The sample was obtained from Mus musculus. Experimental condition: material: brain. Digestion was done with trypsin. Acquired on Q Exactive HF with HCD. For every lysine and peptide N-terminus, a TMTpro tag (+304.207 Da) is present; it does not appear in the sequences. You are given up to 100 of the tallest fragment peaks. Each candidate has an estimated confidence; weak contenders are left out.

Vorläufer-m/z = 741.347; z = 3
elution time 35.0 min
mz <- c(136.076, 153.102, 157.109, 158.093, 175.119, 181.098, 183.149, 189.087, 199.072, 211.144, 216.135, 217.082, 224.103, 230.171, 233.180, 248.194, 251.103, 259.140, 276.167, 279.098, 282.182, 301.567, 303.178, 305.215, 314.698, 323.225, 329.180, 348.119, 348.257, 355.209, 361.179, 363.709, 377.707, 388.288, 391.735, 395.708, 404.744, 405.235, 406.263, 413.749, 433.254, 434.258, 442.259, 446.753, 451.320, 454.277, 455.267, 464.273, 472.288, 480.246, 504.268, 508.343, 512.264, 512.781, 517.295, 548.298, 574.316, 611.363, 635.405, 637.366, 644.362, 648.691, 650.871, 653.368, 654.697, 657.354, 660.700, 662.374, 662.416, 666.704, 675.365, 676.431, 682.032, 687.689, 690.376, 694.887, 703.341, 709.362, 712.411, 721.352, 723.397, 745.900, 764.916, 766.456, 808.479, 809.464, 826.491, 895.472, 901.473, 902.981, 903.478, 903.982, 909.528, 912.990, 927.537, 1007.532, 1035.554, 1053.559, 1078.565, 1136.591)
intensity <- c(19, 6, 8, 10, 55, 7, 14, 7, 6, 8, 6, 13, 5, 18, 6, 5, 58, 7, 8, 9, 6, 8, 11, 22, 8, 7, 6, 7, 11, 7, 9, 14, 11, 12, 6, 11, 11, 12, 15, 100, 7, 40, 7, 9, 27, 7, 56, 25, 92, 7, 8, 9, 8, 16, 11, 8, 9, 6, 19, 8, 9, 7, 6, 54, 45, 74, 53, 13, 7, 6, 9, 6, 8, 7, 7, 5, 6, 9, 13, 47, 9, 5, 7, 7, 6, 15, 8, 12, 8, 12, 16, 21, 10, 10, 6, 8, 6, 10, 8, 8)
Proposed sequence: EM(+15.99)GT(+79.97)PLADT(+79.97)PTRPVTR, very high
Modified residues: oxidation on M2, phosphorylation on T4 and phosphorylation on T9; Matched intensity: 40%; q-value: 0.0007; Protein match: Dihydropyrimidinase-related protein 5 (Dpysl5, Q9EQF6); Location: 506-521; Organism: Mus musculus; Order taken from the database: M2-T9, P10-T11, P13-V14
Fragment ions: y1-H2O = 157.109 | y1-NH3 = 158.093 | y1 = 175.119 | y2-NH3 = 259.140 | y2 = 276.167 | int. PLA = 282.182 | cleaved tag = 305.215 | y5²⁺ = 314.698 | int. PTR = 355.209 | y7-H2O²⁺ = 404.744 | y7-NH3²⁺ = 405.235 | a1 = 406.263 | y7²⁺ = 413.749 | b1 = 434.258 | y4-H2O = 454.277 | y4 = 472.288 | y9-H3PO4²⁺ = 512.781 | b2-CH4SO = 517.295 | y10-H3PO4²⁺ = 548.298 | b3-CH4SO = 574.316 | y5-NH3 = 611.363 | y12-H3PO4²⁺ = 653.368 | y6-NH3 = 712.411 | b4-H3PO4 = 721.352 | y7-H2O = 808.479 | y7-NH3 = 809.464 | y7 = 826.491 | y8-H3PO4 = 909.528